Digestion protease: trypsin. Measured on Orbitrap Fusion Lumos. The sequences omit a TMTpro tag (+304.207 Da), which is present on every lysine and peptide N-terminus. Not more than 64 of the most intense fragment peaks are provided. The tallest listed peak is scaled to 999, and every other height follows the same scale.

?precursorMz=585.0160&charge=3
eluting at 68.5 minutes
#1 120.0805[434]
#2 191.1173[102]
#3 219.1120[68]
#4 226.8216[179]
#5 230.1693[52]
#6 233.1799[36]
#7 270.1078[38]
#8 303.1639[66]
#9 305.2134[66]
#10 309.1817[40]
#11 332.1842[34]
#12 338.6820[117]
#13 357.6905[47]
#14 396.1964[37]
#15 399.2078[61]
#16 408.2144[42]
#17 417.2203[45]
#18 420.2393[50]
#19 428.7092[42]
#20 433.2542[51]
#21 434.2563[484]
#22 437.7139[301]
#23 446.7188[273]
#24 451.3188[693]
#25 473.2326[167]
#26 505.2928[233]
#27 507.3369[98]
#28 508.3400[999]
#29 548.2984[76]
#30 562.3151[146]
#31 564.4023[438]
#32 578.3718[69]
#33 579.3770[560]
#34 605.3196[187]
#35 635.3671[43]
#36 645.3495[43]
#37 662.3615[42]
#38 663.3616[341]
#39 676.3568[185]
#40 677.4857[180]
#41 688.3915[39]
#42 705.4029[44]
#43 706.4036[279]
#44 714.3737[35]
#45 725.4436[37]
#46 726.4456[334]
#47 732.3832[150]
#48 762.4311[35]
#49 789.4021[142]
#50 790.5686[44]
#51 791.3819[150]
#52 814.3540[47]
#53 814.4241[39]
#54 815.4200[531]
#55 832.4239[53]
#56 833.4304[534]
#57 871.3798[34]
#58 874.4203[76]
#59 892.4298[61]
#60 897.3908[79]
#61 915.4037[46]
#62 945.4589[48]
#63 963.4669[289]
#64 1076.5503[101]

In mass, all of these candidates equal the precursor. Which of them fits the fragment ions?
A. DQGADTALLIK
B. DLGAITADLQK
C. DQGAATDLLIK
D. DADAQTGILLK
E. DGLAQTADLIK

Option A: DQGADTALLIK. The counts of b and y ions that match are 12 for A, 3 for B, 10 for C, 7 for D and 5 for E.

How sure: secure
Annotated peaks:
cleaved tag 305.21
b(1) 420.24
y(1) 451.32
b(2) 548.30
y(2) 564.40
b(3) 605.32
b(4) 676.36
y(3) 677.49
y(4) 790.57
b(5) 791.38
b(6)-18 874.42
b(6) 892.43
b(7)-18 945.46
b(7) 963.47
b(8) 1076.55